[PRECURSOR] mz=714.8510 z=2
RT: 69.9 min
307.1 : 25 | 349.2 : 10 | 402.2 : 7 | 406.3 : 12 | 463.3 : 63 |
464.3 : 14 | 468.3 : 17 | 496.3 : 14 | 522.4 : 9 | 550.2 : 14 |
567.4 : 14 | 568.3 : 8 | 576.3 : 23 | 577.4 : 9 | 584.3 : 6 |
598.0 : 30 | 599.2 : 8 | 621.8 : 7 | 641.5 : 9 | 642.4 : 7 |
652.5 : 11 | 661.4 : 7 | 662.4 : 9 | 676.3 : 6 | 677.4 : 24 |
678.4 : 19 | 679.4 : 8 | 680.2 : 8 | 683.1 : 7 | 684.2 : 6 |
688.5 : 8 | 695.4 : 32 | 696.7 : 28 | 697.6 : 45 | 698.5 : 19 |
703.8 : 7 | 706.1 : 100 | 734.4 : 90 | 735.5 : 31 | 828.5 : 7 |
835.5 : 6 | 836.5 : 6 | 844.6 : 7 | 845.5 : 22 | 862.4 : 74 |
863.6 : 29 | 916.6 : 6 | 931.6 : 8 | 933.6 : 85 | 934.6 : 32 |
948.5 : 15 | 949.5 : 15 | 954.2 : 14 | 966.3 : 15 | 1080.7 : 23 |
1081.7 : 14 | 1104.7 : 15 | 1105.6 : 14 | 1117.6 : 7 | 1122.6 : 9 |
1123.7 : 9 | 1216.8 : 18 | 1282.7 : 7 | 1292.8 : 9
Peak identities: 706.1 precursor-H2O 2+ | 734.4 y7 | 933.6 y9 | 862.4 y8 | 463.3 y4 | 695.4 b6 | 934.6 y9 isotope | 735.5 y7 isotope | 598.0 y11 2+ | 863.6 y8 isotope | 307.1 y2 | 677.4 y6 | 1080.7 y10 | 576.3 y5 | 845.5 y8-NH3 | 468.3 a4 | 948.5 b9-H2O | 1104.7 b11-H2O | 1081.7 y10 isotope | 550.2 b5-NH3 | 567.4 b5 | 464.3 y4 isotope | 496.3 b4 | 406.3 y3 | 349.2 b3 | 577.4 y5 isotope | 1122.6 b11 | 641.5 y12 2+ | 844.6 y8-H2O | 1282.7 b12 | 836.5 b8-NH3 | 916.6 y9-NH3 | 835.5 b8-H2O
ID: FSNFAQGTIGVC[Carbamidomethyl]K
Certainty: 0.99
PTMs: carbamidomethylation on C12; Calculated mass: 1427.6867 Da; Error: +0.5 ppm; Share of listed intensity explained: 71%; Bonds covered: 12 of 12; Protein: Phosphoglycerate kinase (pgk, A6QF82); Taxon: Staphylococcus aureus; Termini: one end was not made by the enzyme; Residues the ladder does not order: none

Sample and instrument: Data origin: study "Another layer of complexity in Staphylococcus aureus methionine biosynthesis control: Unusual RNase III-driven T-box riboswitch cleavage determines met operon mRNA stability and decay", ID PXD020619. Origin (species): Staphylococcus aureus subsp. aureus str. Newman. Cleaved with trypsin. Which fragmentation method? CID. Low-resolution MS/MS; allow 0.5 m/z on fragment masses.